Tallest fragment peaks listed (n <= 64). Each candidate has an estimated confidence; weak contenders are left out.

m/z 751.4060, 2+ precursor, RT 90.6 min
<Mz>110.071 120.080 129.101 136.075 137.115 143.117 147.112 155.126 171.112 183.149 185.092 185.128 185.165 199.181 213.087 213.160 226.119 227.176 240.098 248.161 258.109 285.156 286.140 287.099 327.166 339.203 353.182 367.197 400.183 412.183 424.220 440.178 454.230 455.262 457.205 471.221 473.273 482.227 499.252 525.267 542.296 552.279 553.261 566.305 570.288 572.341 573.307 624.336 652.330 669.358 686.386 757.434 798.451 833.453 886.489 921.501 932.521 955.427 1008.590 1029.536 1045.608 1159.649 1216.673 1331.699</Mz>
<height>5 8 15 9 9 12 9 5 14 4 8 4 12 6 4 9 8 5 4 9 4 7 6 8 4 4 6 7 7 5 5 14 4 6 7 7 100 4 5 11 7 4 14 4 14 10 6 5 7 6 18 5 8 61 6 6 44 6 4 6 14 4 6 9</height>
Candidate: VADGNLVFNVPQTK
Confidence in the match: 99%
Runners-up: none in contention
Modifications: none | Formula: C67H108N18O21 | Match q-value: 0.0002 | Measured neutral mass: 1500.797 Da
Assigned peaks: {"immonium F": 120.080, "y1-H2O": 129.101, "a2": 143.117, "y1": 147.112, "b2": 171.112, "internal LV-CO": 185.165, "internal LV": 213.160, "internal PQ": 226.119, "y2": 248.161, "internal GNL": 285.156, "b3": 286.140, "internal DGN": 287.099, "internal PQT": 327.166, "internal DGNL": 400.183, "b5-NH3": 440.178, "y4-H2O": 455.262, "b5": 457.205, "y4": 473.273, "a6": 542.296, "b6-H2O": 552.279, "b6-NH3": 553.261, "b6": 570.288, "y5": 572.341, "b7-NH3": 652.330, "b7": 669.358, "y6": 686.386, "y7": 833.453, "y8": 932.521, "b10": 1029.536, "y9": 1045.608, "y10": 1159.649, "y11": 1216.673, "y12": 1331.699}

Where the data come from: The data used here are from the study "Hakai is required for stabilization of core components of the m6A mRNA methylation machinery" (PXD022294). The analysed material came from Drosophila melanogaster. Sample conditions: strain: S2R+; material: cells; silac mix: Hakai knockdown (heavy) vs lacZ control knockdown (light), forward. The enzyme used for digestion was trypsin. Acquired on Q Exactive Plus with HCD.